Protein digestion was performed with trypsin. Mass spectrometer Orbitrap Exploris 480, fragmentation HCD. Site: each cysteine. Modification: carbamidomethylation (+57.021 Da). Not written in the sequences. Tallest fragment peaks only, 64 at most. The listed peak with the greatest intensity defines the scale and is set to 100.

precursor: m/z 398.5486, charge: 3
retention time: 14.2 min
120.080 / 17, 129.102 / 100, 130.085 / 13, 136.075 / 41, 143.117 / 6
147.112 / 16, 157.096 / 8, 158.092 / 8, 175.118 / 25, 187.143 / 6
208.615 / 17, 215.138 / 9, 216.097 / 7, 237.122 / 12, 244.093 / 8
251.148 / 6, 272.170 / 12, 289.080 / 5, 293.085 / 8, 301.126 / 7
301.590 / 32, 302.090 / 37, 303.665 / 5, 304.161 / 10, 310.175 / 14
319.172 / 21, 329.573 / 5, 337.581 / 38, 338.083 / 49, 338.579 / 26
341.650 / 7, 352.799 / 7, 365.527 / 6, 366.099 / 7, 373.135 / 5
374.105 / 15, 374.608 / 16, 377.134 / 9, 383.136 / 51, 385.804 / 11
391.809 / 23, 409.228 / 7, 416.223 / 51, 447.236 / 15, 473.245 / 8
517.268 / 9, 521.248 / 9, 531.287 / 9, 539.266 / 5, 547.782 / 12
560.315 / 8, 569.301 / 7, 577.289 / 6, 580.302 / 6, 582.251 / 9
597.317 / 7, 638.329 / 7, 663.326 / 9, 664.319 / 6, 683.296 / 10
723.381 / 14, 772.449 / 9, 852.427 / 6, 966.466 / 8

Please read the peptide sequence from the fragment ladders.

For the precursor at m/z 398.5486 in charge state 3+, the neutral mass is 1192.624 Da.

For the y series, read from the C-terminus and start from water plus a proton (19.018):
y1 147.112: +128.094 = K
y2 310.175: +163.063 = Y
y3 447.236: +137.061 = H
y4 560.315: +113.079 = L/I
y5 723.381: +163.066 = Y
y6 852.427: +129.046 = E
y7 966.466: +114.039 = N
Going from the last y ion to the whole peptide (MH+): 227.17 = possibly K + V (order not shown)

That gives (227.17 Da)NEYLHYK; these steps do not settle the rest. Mass does not tell L from I, so L stands for either.

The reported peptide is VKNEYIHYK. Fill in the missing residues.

The gap of 227.17 is VK, calculated 227.163.
Whole peptide: calculated 1192.624 Da, measured 1192.624.

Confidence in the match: confident, 99%
Peak annotations: 147.112 is y1, 310.175 is y2, 447.236 is y3, 560.315 is y4, 723.381 is y5, 852.427 is y6, 966.466 is y7, 547.782 is y8^2+, 365.527 is y8^3+, 129.102 is y1-H2O, 130.085 is y1-NH3, 539.266 is y8-NH3^2+, 597.317 is precursor^2+, 136.075 is imm. Y